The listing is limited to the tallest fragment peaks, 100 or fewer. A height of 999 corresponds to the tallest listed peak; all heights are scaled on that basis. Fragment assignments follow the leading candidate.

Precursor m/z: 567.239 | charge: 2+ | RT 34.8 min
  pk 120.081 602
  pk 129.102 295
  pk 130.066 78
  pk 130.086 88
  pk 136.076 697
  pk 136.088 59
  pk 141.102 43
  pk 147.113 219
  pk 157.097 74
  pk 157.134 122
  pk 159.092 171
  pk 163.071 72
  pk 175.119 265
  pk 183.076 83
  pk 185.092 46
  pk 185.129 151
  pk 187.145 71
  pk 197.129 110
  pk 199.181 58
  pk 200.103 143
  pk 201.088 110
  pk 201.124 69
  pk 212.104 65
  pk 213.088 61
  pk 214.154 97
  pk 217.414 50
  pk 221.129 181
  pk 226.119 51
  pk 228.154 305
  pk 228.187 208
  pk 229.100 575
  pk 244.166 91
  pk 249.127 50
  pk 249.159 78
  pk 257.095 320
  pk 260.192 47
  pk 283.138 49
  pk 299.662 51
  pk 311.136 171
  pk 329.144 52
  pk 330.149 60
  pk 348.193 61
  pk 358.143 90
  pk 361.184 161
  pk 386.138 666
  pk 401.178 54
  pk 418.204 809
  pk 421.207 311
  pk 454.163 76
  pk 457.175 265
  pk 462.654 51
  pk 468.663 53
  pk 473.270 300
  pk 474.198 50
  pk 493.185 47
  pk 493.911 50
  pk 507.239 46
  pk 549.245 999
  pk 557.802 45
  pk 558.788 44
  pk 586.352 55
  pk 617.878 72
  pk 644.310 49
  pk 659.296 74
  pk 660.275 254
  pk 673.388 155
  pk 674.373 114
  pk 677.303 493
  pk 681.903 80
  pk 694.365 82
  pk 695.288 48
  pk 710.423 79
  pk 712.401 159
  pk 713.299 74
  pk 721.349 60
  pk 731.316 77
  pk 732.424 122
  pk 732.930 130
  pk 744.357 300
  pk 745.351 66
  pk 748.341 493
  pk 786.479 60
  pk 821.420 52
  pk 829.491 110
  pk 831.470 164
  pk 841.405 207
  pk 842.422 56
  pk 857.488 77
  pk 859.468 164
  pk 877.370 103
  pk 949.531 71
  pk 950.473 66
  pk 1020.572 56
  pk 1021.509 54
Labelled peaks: 175.119 is y1, 361.184 is y3, 418.204 is y4, 549.245 is y5, 677.303 is y6, 748.341 is y7, 257.095 is b2, 386.138 is b3, 457.175 is b4, 401.178 is y4-NH3, 659.296 is y6-H2O, 660.275 is y6-NH3, 330.149 is y6-H2O^2+, 731.316 is y7-NH3, 229.100 is a2, 358.143 is a3, 311.136 is internal-EAQ-H2O, 329.144 is internal-EAQ
Call: C[+39.9949]LEAQMGGER (likely, 75%)
Precursor neutral mass: 1132.463 Da

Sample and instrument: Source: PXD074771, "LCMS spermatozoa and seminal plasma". This one is from Equus caballus. The peptides result from digestion with trypsin. Spectra were acquired by HCD fragmentation; the instrument was Q Exactive HF.